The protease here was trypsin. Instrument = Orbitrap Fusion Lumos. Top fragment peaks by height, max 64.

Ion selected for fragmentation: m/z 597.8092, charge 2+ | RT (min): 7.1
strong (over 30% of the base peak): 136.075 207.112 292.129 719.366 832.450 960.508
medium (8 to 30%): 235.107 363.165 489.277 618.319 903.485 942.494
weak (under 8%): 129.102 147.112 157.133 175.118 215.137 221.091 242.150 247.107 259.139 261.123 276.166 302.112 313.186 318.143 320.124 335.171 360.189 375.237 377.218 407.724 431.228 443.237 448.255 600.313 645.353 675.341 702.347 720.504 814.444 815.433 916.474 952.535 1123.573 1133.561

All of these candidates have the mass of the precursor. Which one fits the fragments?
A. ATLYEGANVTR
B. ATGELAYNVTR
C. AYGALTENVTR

Candidate C. Ion types: b and y; matched: 5 for A, 5 for B and 14 for C.

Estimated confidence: high
Ion assignments: {"175.118": "y1", "276.166": "y2", "375.237": "y3", "489.277": "y4", "618.319": "y5", "719.366": "y6", "360.189": "y6²⁺", "832.450": "y7", "903.485": "y8", "960.508": "y9", "1123.573": "y10", "235.107": "b2", "292.129": "b3", "363.165": "b4", "259.139": "y2-NH3", "600.313": "y5-H2O", "702.347": "y6-NH3", "814.444": "y7-H2O", "407.724": "y7-H2O²⁺", "443.237": "y8-H2O²⁺", "942.494": "y9-H2O", "207.112": "a2", "335.171": "a4", "215.137": "int(LT)", "221.091": "int(YG)", "242.150": "int(GAL)", "136.075": "imm Y"}